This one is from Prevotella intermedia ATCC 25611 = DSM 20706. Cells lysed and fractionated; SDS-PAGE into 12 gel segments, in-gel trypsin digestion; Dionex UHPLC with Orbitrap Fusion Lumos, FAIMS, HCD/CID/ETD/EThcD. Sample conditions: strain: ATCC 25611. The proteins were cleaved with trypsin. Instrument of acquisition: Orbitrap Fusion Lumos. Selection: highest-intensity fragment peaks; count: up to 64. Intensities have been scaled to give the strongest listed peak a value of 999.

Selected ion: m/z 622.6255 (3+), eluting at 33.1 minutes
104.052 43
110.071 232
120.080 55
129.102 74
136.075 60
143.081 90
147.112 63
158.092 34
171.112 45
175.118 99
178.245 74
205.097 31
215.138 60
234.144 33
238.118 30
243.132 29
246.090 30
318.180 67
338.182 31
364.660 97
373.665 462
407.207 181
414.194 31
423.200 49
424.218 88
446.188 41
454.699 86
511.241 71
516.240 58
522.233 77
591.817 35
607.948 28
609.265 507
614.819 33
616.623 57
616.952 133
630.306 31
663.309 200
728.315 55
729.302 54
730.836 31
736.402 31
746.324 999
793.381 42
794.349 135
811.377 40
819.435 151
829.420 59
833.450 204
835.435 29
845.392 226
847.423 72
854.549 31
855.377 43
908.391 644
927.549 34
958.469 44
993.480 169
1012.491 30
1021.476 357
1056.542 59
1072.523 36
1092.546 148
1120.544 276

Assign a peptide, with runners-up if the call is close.
TREEFMNLVHSDTMR, very strong

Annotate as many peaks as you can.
{"104.05": "immonium M", "110.07": "immonium H", "120.08": "immonium F", "158.09": "y1-NH3", "175.12": "y1", "246.09": "int(MN)", "364.66": "y6-H2O^2+", "373.67": "y6^2+", "407.21": "y3", "414.19": "y7-H2O^2+", "423.20": "y7^2+", "446.19": "b7-NH3^2+", "454.70": "b7^2+", "511.24": "b8^2+", "516.24": "b4", "522.23": "y4", "609.27": "y5", "616.62": "precursor-H2O^3+", "616.95": "precursor-NH3^3+", "663.31": "b5", "728.32": "y6-H2O", "729.30": "y6-NH3", "746.32": "y6", "794.35": "b6", "845.39": "y7", "908.39": "b7", "958.47": "y8", "993.48": "a8", "1021.48": "b8", "1072.52": "y9", "1092.55": "a9", "1120.54": "b9"}

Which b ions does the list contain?
b4, b5, b6, b7, b8 and b9.